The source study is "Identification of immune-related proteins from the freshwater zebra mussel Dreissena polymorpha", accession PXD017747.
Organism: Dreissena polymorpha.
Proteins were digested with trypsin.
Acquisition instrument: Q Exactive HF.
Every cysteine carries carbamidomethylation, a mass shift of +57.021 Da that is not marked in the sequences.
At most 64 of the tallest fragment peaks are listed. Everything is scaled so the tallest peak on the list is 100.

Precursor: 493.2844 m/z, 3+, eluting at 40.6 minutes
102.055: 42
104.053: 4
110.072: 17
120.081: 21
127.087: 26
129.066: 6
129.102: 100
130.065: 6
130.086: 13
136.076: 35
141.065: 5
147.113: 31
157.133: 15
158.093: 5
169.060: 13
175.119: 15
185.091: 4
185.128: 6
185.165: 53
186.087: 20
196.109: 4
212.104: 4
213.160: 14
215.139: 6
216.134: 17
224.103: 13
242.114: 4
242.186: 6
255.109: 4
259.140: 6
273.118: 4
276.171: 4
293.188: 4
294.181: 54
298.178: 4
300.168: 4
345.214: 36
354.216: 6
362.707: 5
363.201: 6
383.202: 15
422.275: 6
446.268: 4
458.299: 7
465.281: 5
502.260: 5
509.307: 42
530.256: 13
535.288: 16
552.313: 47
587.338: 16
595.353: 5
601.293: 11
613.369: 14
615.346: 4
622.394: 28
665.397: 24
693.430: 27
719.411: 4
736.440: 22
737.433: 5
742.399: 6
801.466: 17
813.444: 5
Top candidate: VLKGNTEALSK[Carbamyl]FK, probability 90%
Modified residues: carbamylation on K11 | Elemental formula: C66H112N18O20 | Matched intensity: 50% | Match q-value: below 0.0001 | Order not shown by the fragments: V1-L2, K3-T6
Identified fragments: 147.11 y1 +K, 294.18 y2 +F, 465.28 y3 +K[Carbamyl], 552.31 y4 +S, 665.40 y5 +L, 736.44 y6 +A, 213.16 b2 +VL, 613.37 b6, 813.44 b8 +EA, 129.10 y1-H2O, 130.09 y1-NH3, 276.17 y2-H2O, 535.29 y4-NH3, 719.41 y6-NH3, 595.35 b6-H2O, 298.18 b6-H2O++, 362.71 b7-H2O++, 185.17 a2, 255.11 int(GNT-H2O), 273.12 int(GNT), 300.17 int(KGN), 102.06 imm. E, 120.08 imm. F